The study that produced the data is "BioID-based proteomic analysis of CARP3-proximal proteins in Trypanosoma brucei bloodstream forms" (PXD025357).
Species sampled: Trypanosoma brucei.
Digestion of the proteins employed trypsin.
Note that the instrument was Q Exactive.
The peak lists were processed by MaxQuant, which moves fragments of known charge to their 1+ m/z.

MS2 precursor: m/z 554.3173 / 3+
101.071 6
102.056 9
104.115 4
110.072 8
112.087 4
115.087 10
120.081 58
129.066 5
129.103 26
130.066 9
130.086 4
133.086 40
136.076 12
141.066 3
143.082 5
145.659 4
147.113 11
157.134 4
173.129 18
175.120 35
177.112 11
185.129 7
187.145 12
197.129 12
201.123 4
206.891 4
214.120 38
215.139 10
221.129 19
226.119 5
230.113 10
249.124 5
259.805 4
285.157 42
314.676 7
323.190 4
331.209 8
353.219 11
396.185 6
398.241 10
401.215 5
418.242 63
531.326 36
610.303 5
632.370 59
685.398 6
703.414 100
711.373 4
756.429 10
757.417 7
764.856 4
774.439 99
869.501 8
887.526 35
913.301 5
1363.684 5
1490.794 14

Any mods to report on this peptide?
Nope.

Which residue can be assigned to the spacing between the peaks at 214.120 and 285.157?
With a residue mass of 71.037, alanine (A) matches the gap of 71.037.

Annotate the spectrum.
175.120 [y1 +R], 331.209 [y3 +GV], 418.242 [y4 +S], 531.326 [y5 +L], 632.370 [y6 +T], 703.414 [y7 +A], 774.439 [y8 +A], 887.526 [y9 +L], 214.120 [b2 +VN], 285.157 [b3 +A], 398.241 [b4 +L], 401.215 [y4-NH3], 685.398 [y7-H2O], 756.429 [y8-H2O], 757.417 [y8-NH3], 869.501 [b8-H2O], 115.087 [int. AA-CO], 143.082 [int. AA], 157.134 [int. AL-CO], 173.129 [int. LS-CO], 185.129 [int. AL], 187.145 [int. TL-CO], 197.129 [int. TL-H2O], 201.123 [int. LS], 215.139 [int. TL], 221.129 [int. FT-CO], 230.113 [int. TQ], 249.124 [int. FT], 101.071 [immonium Q], 112.087 [immonium R-NH3], 120.081 [immonium F]

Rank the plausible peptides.
VNALFTQLAATLSGVR, 99%